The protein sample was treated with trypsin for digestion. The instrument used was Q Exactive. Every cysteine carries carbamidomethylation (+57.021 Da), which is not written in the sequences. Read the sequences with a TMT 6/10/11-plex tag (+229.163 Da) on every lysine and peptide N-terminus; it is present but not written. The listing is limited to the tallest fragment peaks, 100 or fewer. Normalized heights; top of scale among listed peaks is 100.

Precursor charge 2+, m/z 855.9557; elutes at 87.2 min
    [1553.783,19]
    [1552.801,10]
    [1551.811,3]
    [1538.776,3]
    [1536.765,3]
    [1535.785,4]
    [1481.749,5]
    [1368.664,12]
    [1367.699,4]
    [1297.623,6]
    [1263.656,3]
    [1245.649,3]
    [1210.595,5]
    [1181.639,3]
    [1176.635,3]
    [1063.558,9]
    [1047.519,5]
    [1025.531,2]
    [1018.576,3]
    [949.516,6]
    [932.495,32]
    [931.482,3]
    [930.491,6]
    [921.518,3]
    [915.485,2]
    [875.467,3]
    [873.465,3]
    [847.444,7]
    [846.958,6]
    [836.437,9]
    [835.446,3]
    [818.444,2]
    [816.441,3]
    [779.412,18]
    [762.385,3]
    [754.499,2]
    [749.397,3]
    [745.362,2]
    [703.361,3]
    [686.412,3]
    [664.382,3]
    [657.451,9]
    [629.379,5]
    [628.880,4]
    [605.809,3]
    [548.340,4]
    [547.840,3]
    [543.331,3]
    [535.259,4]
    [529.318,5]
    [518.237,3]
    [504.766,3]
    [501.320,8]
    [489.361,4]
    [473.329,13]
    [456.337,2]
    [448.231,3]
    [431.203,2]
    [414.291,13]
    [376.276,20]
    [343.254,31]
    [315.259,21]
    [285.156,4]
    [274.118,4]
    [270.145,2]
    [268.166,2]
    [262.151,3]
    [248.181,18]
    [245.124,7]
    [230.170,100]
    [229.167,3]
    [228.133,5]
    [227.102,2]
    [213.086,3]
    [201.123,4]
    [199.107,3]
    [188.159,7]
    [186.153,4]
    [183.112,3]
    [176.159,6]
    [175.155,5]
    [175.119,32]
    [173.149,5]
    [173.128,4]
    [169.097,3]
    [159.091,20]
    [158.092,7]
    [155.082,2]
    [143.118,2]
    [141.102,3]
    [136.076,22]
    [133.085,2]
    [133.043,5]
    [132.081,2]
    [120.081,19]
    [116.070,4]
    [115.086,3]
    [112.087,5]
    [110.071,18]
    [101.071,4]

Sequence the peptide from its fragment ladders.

Precursor neutral mass is 1709.897 Da (m/z 855.9557, charge state 2+).

The y series is read from the C-terminus and starts from water plus a proton (19.018):
y1 175.119: +156.101 = R
y2 262.151: +87.032 = S
y3 448.231: +186.080 = W
y4 535.259: +87.028 = S
y6 762.385: +227.126 = a gap that could be A + R, or L/I + N, or Q + V
y7 875.467: +113.082 = L/I
y8 932.495: +57.028 = G
y9 1047.519: +115.024 = D
y10 1210.595: +163.076 = Y
y11 1297.623: +87.028 = S
y12 1368.664: +71.041 = A
Last y -> MH+ (whole peptide): 342.24 = L/I with the terminal +229.16

Start at 1.007 (a proton) and follow the b series from the N-terminus:
b1 343.254: +342.247 = L/I with the terminal +229.16
b2 414.291: +71.037 = A
b3 501.320: +87.029 = S
b4 664.382: +163.062 = Y
b5 779.412: +115.030 = D
b6 836.437: +57.025 = G
b7 949.516: +113.079 = L/I
b8 1063.558: +114.042 = N
b9 1176.635: +113.077 = L/I
b10 1263.656: +87.021 = S
b12 1536.765: +273.109 = a gap that could be C(+57.02) + L/I, or S + W
Delta mass, final b ion to full peptide (MH+ minus water): 156.13 = R

The peptide in the match is LASYDGLNISWSR, at 1709.894 Da by calculation. Telling L from I takes more than these masses.

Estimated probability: 99%
Identified fragments:
230.170 whole tag
932.495 y8
175.119 y1
343.254 b1
136.076 imm. Y
315.259 a1
159.091 imm. W
779.412 b5
414.291 b2
473.329 a3
1368.664 y12
836.437 b6
1063.558 b8
501.320 b3
847.444 precursor-NH3++
158.092 y1-NH3
245.124 y2-NH3
846.958 precursor-H2O++
949.516 b7
1297.623 y11
112.087 imm. R-NH3
228.133 LN internal
1210.595 y10
1047.519 y9
285.156 GLN internal
535.259 y4
173.128 IS-CO internal
274.118 SW internal
201.123 IS internal
262.151 y2
664.382 b4
518.237 y4-NH3
448.231 y3
183.112 IS-H2O internal
921.518 a7
1263.656 b10
1176.635 b9
1536.765 b12
762.385 y6
875.467 y7
1245.649 b10-H2O
745.362 y6-NH3
915.485 y8-NH3
431.203 y3-NH3